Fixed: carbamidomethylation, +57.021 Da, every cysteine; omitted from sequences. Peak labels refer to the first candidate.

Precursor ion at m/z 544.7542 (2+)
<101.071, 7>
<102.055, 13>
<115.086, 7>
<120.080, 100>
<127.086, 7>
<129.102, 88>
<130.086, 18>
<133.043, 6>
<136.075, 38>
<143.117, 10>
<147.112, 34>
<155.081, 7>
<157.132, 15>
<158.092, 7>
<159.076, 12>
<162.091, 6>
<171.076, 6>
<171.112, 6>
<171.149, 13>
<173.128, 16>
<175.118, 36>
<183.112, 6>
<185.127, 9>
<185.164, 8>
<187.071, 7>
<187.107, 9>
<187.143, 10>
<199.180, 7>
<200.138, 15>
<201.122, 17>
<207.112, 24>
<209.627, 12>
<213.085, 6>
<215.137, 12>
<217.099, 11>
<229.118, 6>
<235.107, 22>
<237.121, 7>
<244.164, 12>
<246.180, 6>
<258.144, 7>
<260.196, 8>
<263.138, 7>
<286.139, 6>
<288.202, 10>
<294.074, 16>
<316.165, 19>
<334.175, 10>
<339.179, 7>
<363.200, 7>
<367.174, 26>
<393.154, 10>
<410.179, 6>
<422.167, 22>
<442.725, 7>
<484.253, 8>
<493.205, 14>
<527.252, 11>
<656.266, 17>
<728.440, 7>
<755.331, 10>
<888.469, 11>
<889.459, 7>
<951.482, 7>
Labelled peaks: 294.07 = y2, 422.17 = y3, 493.21 = y4, 656.27 = y5, 755.33 = y6, 235.11 = b2, 334.18 = b3, 217.10 = b2-H2O, 316.17 = b3-H2O, 207.11 = a2, 363.20 = YAK internal, 120.08 = imm. F, 133.04 = imm. C(cam), 136.08 = imm. Y
Candidate: FSVVYAKCD - strong, 90%
PTMs: only the fixed ones | Elemental formula: C49H73N11O15S | Monoisotopic mass: 1087.5008 Da | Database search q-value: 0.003 | Protein: Alpha-2-HS-glycoprotein (AHSG, P02765) | Neutral mass: 1087.494 Da | Cleavage: one end was not made by the enzyme | Stretches of unproven order: F1-S2, C8-D9

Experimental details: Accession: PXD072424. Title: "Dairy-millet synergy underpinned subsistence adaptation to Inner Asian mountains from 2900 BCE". Taxon: Homo sapiens. Experimental condition: material: dental calculus; extract: EDTA demineralization, FASP tryptic digest. Digestion protease: trypsin. Spectra were acquired on Q Exactive HF.